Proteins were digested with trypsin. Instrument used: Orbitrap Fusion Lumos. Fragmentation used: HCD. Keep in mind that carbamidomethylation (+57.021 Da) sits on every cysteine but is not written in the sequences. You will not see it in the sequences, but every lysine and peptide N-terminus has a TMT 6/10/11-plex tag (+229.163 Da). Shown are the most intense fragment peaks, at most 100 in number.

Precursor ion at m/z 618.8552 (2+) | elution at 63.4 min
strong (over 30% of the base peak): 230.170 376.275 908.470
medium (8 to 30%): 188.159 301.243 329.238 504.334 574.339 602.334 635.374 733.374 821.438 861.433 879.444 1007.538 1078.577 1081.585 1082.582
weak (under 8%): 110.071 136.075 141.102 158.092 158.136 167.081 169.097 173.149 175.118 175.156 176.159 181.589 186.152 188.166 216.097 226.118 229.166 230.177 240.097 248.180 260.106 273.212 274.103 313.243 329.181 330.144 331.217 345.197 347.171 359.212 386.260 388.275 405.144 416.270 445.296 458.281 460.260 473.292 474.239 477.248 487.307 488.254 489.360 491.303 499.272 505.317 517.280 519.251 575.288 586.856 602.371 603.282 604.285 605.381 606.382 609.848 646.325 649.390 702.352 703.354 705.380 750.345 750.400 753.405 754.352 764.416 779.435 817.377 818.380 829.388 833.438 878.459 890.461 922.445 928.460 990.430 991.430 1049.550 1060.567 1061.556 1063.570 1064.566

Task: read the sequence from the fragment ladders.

The precursor m/z of 618.8552 at charge 2+ translates to a neutral mass of 1235.696 Da.

y series, C-terminal residue first, counted from water plus a proton (19.018):
y1 376.275: +357.257 = K(+229.16)
y2 504.334: +128.059 = Q
y3 635.374: +131.040 = M
y4 764.416: +129.042 = E
y5 821.438: +57.022 = G
y6 908.470: +87.032 = S
Last y ion to whole peptide (MH+): 328.23 = V with the terminal +229.16

The b-ion series, read from the N-terminus, with a start of 1.007 (one proton):
b1 329.238: +328.231 = V with the terminal +229.16
b2 416.270: +87.032 = S
b3 473.292: +57.022 = G
b4 602.334: +129.042 = E
b5 733.374: +131.040 = M
b6 861.433: +128.059 = Q
Gap from the last b ion to MH+ - H2O: 357.26 = K(+229.16)

Peptide: VSGEMQK | calculated mass: 1235.695 Da.

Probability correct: 99%
Fragment assignments: {"y1 +K": 376.275, "y2 +Q": 504.334, "y3 +M": 635.374, "y4 +E": 764.416, "y5 +G": 821.438, "y6 +S": 908.470, "b1 +V": 329.238, "b2 +S": 416.270, "b3 +G": 473.292, "b4 +E": 602.334, "b5 +M": 733.374, "b6 +Q": 861.433, "y2-NH3": 487.307, "y6-H2O": 890.461, "a1": 301.243, "a2": 388.275, "a3": 445.296, "a4": 574.339, "a5": 705.380, "a6": 833.438, "prec-H2O 2+": 609.848, "internal SGE": 274.103, "internal SGEM": 405.144, "whole tag": 230.170}
Another precursor seems to contribute: EDEVDGDEQTQK, charge 3, m/z 617.64; its peaks: b2 474.239, b3 603.282, y3 605.381, b4 702.352, b5 817.377